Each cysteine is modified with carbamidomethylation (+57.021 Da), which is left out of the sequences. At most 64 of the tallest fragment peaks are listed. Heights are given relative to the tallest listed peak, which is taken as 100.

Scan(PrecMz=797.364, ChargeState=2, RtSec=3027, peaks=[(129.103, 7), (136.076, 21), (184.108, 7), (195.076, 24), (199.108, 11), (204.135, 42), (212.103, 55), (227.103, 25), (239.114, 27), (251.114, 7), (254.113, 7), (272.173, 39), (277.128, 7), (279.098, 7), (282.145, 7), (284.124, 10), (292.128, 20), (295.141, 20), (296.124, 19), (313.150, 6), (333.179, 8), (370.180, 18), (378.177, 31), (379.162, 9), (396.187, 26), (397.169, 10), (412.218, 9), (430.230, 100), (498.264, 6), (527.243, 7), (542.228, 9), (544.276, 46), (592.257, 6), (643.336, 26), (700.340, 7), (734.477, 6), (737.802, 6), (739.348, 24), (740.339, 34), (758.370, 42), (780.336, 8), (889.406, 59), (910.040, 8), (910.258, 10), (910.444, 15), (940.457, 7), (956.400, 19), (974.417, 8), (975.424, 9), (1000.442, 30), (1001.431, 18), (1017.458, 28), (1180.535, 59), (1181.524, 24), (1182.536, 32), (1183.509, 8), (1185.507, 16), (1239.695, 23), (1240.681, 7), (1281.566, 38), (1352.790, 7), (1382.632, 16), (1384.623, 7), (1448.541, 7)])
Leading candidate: NPTTYQMDVNPEGK [almost certain]
Mods: none
Formula: C67H104N18O25S
Theoretical neutral mass: 1592.7141 Da
Intensity explained: 64%
Bond coverage: 12 of 13
Source protein: Epidermal growth factor receptor (EGFR, P00533)
Organism: Homo sapiens
Stretches of unproven order: G13-K14
Fragment ions:
129.10 y1-18
136.08 imm Y
184.11 a2
195.08 b2-17
199.11 int(PT)
204.14 y2
212.10 b2
227.10 int(PE)
284.12 int(PEG)
292.13 int(YQ)
295.14 b3-18
296.12 b3-17
313.15 b3
333.18 y3
396.19 b4-18
397.17 b4-17
412.22 y4-18
430.23 y4
527.24 y5-17
544.28 y5
643.34 y6
740.34 y13^2
758.37 y7
889.41 y8
1000.44 y9-17
1017.46 y9
1180.54 y10
1281.57 y11
1382.63 y12

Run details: The sample was sourced from Homo sapiens. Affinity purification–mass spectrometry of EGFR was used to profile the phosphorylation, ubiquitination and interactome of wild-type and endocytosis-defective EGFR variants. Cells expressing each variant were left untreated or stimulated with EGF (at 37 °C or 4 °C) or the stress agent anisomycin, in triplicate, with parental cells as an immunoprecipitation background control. The sample: material: cells; extract: EGFR immunoprecipitate; method: AP-MS, Q Exactive. Spectra were acquired by HCD fragmentation.